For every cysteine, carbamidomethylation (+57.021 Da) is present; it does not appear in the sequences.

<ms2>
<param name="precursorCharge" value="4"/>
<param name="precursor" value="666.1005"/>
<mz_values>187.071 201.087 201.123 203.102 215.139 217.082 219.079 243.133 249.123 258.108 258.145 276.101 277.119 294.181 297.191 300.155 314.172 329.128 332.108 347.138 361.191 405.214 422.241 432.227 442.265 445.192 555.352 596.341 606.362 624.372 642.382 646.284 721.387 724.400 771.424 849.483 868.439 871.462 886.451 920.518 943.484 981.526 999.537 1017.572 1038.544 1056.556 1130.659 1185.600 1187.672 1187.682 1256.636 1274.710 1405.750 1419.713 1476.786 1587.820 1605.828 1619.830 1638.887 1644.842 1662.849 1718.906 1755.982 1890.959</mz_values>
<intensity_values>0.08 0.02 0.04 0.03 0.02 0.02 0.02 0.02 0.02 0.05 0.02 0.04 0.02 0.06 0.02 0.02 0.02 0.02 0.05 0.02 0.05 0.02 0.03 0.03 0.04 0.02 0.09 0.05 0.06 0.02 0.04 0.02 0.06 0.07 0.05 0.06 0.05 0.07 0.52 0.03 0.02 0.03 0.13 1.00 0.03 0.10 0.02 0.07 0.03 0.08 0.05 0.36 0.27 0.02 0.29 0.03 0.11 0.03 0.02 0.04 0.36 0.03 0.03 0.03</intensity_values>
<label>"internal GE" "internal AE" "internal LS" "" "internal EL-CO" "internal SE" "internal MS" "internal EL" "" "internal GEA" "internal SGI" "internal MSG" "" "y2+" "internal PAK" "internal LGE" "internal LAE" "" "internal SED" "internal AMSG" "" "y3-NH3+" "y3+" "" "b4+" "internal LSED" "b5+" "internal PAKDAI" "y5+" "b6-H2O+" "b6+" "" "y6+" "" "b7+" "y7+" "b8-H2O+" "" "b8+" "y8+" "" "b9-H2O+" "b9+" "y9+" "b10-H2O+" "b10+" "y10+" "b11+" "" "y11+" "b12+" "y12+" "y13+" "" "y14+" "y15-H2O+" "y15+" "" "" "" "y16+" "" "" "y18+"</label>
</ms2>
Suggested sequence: KLAELSEDLGEAMSGIPAKDAIQFK
How sure: 99%
Formula: C117H193N29O39S
Mass error: -0.1 ppm
Bond coverage: 19 of 24
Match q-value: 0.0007
Protein: pyridoxal 5'-phosphate synthase (glutamine hydrolyzing) (NEMVEDRAFT_v1g194582, A7SXL5)
Organism: Nematostella vectensis
Precursor neutral mass: 2660.373 Da

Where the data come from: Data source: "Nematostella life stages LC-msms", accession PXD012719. The biological material was derived from Nematostella vectensis. Digest: trypsin. The measurements were made on Q Exactive. These are deconvoluted peaks, so an ion of higher charge, the precursor included, can appear at its 1+ m/z.